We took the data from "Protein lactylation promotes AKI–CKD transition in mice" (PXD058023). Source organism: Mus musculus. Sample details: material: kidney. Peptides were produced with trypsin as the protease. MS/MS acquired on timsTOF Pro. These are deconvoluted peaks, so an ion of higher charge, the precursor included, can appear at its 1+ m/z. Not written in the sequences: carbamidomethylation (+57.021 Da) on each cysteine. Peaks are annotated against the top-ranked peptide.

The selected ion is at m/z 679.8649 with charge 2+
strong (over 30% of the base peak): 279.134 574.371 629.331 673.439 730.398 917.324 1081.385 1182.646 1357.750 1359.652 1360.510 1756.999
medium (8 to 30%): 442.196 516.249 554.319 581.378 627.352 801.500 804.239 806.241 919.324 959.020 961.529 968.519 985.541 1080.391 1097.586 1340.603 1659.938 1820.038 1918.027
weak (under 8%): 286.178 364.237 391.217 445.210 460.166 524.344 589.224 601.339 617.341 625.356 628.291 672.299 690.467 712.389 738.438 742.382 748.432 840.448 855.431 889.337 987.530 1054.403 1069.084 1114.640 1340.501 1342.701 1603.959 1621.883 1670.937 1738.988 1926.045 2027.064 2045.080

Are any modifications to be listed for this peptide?
Yes, this peptide carries hydroxyisobutyrylation on K10.

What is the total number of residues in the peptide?
Number of residues: 12.

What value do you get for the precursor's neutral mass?
1357.715 Da = 2 × (m/z − 1.00728).

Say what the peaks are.
mz,ion
730.398,y6
629.331,b6
1182.646,b10
516.249,b5
1097.586,y10-17
968.519,b9
627.352,b11^2
554.319,int PELK[hydroxyisobutyryl]
855.431,b8
625.356,int PELK[hydroxyisobutyryl]A
391.217,y3
445.210,b4
712.389,y6-18
601.339,a6

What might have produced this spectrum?
MIAEAIPELK[hydroxyisobutyryl]AS
Reliability: 0.90

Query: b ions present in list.
b4, b5, b6, b8, b9, b10 and b11.

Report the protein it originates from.
Malate dehydrogenase, mitochondrial (Mdh2, P08249), residues 315 to 326.